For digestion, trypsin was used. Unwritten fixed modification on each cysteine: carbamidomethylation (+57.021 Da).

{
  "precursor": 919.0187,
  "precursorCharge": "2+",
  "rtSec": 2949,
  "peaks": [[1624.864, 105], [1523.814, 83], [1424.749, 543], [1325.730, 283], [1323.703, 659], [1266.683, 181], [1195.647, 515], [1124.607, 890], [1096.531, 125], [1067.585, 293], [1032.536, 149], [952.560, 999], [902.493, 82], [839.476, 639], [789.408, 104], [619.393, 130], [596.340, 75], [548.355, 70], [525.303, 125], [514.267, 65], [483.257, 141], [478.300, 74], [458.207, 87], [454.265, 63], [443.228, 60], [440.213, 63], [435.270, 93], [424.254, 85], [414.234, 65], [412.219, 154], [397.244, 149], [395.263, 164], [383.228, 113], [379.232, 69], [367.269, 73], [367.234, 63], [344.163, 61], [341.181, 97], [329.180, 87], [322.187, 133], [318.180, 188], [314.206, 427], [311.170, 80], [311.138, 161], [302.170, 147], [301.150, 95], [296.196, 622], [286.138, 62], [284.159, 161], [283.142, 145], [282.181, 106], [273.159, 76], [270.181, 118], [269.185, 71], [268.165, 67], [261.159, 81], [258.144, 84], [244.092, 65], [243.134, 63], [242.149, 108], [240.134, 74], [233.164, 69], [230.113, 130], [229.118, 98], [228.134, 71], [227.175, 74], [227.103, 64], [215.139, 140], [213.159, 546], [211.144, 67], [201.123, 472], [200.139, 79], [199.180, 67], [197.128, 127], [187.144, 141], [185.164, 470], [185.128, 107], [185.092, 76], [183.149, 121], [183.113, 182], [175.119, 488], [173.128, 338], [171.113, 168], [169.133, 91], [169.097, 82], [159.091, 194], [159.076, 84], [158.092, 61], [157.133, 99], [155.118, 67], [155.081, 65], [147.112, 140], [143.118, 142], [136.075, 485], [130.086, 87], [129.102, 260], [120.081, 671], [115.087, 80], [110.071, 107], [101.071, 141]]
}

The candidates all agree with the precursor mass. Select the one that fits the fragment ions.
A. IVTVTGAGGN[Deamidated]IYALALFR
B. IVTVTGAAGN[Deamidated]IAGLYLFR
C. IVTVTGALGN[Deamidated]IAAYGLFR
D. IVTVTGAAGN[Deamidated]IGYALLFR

Option: D; peptide: IVTVTGAAGN[Deamidated]IGYALLFR. Number of matched b and y ions: 12 for A, 15 for B, 11 for C and 17 for D.

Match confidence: confident, 99%
Annotation: {"952.560": "y8", "1124.607": "y10", "120.081": "imm. F", "1323.703": "y13", "839.476": "y7", "296.196": "b3-18", "213.159": "b2", "1424.749": "y14", "1195.647": "y11", "175.119": "y1", "136.075": "imm. Y", "201.123": "internal VT", "185.164": "a2", "314.206": "b3", "173.128": "internal VT-28", "1067.585": "y9", "183.113": "internal VT-18", "1266.683": "y12", "171.113": "internal IG", "395.263": "b4-18", "284.159": "internal TVT-18", "302.170": "internal TVT", "143.118": "internal IG-28", "322.187": "y2", "230.113": "internal TGA", "619.393": "y5", "185.128": "internal AL", "1624.864": "y16", "157.133": "internal AL-28", "229.118": "internal N[Deamidated]I", "301.150": "internal TGAA", "435.270": "y3", "329.180": "internal VTGA", "258.144": "internal VTG", "159.076": "internal TG", "1523.814": "y15", "261.159": "internal LF", "227.175": "internal LL", "240.134": "internal VTG-18", "548.355": "y4", "233.164": "internal LF-28", "199.180": "internal LL-28", "244.092": "internal AGN[Deamidated]", "286.138": "internal GN[Deamidated]I", "158.092": "y1-17"}